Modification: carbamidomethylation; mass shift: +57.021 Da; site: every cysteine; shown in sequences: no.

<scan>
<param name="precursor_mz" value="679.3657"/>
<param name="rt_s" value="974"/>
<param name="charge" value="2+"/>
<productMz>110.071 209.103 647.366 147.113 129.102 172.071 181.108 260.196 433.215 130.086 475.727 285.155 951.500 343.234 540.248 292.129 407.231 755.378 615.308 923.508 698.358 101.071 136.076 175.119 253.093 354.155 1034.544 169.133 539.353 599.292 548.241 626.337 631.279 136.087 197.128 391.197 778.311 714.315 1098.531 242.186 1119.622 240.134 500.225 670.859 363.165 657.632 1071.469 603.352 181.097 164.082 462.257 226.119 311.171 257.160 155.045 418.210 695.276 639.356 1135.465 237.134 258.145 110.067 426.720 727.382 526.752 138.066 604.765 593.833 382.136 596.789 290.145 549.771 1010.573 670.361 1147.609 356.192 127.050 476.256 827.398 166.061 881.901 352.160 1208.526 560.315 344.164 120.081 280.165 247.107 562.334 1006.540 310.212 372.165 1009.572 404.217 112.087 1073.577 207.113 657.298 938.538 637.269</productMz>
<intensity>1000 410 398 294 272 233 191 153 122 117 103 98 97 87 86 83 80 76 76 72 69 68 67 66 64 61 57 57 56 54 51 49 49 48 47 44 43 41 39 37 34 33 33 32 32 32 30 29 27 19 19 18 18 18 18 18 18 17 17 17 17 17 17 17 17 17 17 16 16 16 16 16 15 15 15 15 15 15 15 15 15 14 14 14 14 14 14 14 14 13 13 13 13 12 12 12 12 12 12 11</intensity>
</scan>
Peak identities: 147.11 -> y1, 260.20 -> y2, 407.23 -> y3, 603.35 -> y5, 1073.58 -> y9, 593.83 -> y10^2, 172.07 -> b2, 285.16 -> b3, 356.19 -> b4, 626.34 -> b6, 755.38 -> b7, 426.72 -> b8^2, 951.50 -> b9, 476.26 -> b9^2, 1098.53 -> b10, 549.77 -> b10^2, 129.10 -> y1-H2O, 130.09 -> y1-NH3, 242.19 -> y2-H2O, 343.23 -> y3-CH4SO, 539.35 -> y5-CH4SO, 938.54 -> y8-CH4SO, 1009.57 -> y9-CH4SO, 155.05 -> b2-NH3, 418.21 -> b8-NH3^2, 257.16 -> a3, 727.38 -> a7, 923.51 -> a9, 647.37 -> p-CH4SO^2, 670.36 -> p-H2O^2, 670.86 -> p-NH3^2, 344.16 -> internal PVM(+15.99), 112.09 -> imm. R-NH3, 1010.57 -> y9-CH4SO iso1
Top hit: GNLANREPVM(+15.99)LK
How sure: 0.99
PTMs: oxidation on M10
Precursor mass error: -1.1 ppm
Explained intensity: 40%
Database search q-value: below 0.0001
Protein: Isoleucine--tRNA ligase (ileS, B6EMY6)
Precursor neutral mass: 1356.717 Da
Order not shown by the fragments: G1-N2, N5-R6
Further peaks fit a co-eluting peptide: HAYQVVHDELM(+15.99)M(+15.99)DGNSR/3 at m/z 678.63, with 175.12 -> y1, 209.10 -> b2, 372.17 -> b3, 433.22 -> y4, 500.23 -> b4, 548.24 -> y5, 599.29 -> b5, 695.28 -> y6, 698.36 -> b6

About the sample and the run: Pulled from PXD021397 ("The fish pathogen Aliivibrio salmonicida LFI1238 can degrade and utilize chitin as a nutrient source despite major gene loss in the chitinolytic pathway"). Organism of origin: Aliivibrio salmonicida LFI1238. Protease used: trypsin. Data were collected with HCD fragmentation on Q Exactive.